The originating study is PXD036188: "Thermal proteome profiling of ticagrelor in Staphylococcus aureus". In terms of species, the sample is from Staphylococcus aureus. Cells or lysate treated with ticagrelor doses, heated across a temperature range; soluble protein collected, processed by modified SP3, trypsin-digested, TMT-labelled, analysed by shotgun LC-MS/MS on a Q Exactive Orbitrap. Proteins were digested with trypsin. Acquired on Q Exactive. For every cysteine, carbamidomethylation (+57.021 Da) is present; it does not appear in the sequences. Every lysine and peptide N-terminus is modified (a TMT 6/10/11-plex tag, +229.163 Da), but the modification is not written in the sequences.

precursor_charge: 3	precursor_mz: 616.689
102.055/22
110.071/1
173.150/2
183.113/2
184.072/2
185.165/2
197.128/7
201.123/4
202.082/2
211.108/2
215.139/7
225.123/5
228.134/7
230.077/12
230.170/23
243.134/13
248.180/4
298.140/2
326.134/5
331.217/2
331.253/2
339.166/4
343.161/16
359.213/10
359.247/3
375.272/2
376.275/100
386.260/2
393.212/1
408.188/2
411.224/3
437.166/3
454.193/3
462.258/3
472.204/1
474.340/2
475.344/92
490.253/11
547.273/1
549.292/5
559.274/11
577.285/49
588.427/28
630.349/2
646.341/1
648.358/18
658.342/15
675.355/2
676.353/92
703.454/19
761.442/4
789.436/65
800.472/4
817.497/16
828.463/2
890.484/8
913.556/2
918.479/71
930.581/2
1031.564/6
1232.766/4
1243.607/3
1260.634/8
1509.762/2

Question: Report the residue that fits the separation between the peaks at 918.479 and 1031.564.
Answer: It works out to 113.085, which fits leucine or isoleucine (L/I) (residue mass 113.084).

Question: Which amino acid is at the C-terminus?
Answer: Lysine (K).

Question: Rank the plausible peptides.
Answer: EMSVLELNDLVK
Confidence: 0.99

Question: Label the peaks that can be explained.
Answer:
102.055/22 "Imm-E"
110.071/1 "unknown"
173.150/2 "unknown"
183.113/2 "unknown"
184.072/2 "unknown"
185.165/2 "unknown"
197.128/7 "unknown"
201.123/4 "unknown"
202.082/2 "internal-ND-CO"
211.108/2 "unknown"
215.139/7 "internal-LE-CO"
225.123/5 "internal-LE-H2O"
228.134/7 "internal-LN"
230.077/12 "internal-ND"
230.170/23 "tag ion"
243.134/13 "internal-LE"
248.180/4 "unknown"
298.140/2 "unknown"
326.134/5 "unknown"
331.217/2 "a1"
331.253/2 "unknown"
339.166/4 "unknown"
343.161/16 "internal-LND"
359.213/10 "b1"
359.247/3 "y1-NH3"
375.272/2 "unknown"
376.275/100 "y1"
386.260/2 "unknown"
393.212/1 "unknown"
408.188/2 "unknown"
411.224/3 "unknown"
437.166/3 "unknown"
454.193/3 "unknown"
462.258/3 "a2"
472.204/1 "internal-ELND"
474.340/2 "unknown"
475.344/92 "y2"
490.253/11 "b2"
547.273/1 "unknown"
549.292/5 "a3"
559.274/11 "b3-H2O"
577.285/49 "b3"
588.427/28 "y3"
630.349/2 "unknown"
646.341/1 "unknown"
648.358/18 "a4"
658.342/15 "b4-H2O"
675.355/2 "unknown"
676.353/92 "b4"
703.454/19 "y4"
761.442/4 "a5"
789.436/65 "b5"
800.472/4 "y5-NH3"
817.497/16 "y5"
828.463/2 "unknown"
890.484/8 "a6"
913.556/2 "y6-NH3"
918.479/71 "b6"
930.581/2 "y6"
1031.564/6 "b7"
1232.766/4 "unknown"
1243.607/3 "b9-NH3"
1260.634/8 "b9"
1509.762/2 "unknown"

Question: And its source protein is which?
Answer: Large ribosomal subunit protein bL12 (rplL, P66061), residues 13 to 24.

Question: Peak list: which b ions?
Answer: b1, b2, b3, b4, b5, b6, b7 and b9.

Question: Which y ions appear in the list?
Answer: y1, y2, y3, y4, y5 and y6.

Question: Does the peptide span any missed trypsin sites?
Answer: Zero.